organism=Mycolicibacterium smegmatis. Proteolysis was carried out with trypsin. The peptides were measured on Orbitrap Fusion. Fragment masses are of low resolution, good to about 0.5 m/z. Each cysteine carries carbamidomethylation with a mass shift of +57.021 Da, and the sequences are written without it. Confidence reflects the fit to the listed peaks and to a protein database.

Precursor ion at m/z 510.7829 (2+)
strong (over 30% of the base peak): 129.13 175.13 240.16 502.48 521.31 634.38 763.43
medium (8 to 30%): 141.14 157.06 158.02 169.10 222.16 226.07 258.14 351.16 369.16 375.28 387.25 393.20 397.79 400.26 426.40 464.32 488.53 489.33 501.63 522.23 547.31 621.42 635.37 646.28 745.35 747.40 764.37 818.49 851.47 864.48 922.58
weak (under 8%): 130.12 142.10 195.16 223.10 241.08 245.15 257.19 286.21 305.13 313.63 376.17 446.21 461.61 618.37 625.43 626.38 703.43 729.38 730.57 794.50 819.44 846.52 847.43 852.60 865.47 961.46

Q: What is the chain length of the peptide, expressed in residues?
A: Number of residues: 8.

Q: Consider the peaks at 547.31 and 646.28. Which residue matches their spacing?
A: That is a gap of 98.97, so it matches valine (V) (residue mass 99.07).

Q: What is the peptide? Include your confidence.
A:
- RNEFVTVR 0.99

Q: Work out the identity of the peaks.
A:
a1+: 129.13
y1-H2O+: 157.06
y1+: 175.13
y2-NH3+: 257.19
y3+: 375.28
b3+: 400.26
precursor-H2O++: 501.63
b4+: 547.31
a5+: 618.37
y5+: 621.42
b5+: 646.28
b6-H2O+: 729.38
b6+: 747.40
a7+: 818.49
y7-NH3+: 847.43
y7+: 864.48
y7+ isotope: 865.47

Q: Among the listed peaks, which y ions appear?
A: y1, y3, y5 and y7.

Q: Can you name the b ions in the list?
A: b3, b4, b5 and b6.

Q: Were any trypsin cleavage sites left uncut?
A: 1 missed, following R1.